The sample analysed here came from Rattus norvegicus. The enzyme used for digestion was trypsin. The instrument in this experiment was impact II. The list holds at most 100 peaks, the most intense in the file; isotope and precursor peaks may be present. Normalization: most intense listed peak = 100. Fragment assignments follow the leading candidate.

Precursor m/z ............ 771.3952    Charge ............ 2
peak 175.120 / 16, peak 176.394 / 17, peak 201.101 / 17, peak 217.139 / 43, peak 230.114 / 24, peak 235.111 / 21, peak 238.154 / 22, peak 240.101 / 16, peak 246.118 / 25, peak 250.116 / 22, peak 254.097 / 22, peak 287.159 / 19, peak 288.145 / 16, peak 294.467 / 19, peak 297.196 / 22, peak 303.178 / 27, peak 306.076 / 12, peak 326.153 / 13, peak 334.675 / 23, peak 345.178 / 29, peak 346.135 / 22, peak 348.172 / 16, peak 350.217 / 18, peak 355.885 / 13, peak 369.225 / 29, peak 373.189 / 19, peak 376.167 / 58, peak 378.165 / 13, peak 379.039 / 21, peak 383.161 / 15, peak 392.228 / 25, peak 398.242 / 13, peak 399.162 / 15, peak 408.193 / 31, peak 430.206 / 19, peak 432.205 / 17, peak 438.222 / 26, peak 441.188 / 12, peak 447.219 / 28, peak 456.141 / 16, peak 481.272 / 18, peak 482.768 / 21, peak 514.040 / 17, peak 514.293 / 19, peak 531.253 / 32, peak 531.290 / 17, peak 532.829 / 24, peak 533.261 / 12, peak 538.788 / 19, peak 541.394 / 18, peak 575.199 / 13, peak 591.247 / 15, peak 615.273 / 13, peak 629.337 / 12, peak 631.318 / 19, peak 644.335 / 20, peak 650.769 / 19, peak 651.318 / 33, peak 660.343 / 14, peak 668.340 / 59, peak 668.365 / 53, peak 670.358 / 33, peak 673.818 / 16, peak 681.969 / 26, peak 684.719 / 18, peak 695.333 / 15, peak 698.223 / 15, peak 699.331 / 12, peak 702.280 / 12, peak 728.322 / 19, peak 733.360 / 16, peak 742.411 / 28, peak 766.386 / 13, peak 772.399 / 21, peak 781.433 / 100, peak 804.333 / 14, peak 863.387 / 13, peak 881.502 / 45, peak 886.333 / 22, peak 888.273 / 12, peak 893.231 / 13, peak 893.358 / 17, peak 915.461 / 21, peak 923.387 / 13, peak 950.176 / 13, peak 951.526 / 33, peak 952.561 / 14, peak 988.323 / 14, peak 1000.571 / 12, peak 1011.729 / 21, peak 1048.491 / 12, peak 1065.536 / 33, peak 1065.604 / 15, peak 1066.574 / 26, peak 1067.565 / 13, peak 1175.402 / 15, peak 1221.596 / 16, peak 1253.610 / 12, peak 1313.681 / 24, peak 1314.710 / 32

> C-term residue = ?
R, arginine.

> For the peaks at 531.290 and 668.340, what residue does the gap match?
Taking the difference yields 137.050, in agreement with histidine (H), residue mass 137.059.

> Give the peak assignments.
175.120 = y1, 201.101 = a2, 303.178 = y2, 348.172 = a3, 376.167 = b3, 531.290 = y4, 591.247 = b5, 651.318 = y5-NH3, 668.340 = y5, 781.433 = y6, 951.526 = y8, 1221.596 = b11-H2O, 1313.681 = y11

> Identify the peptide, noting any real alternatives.
MPFTNAVIHEVQR 0.99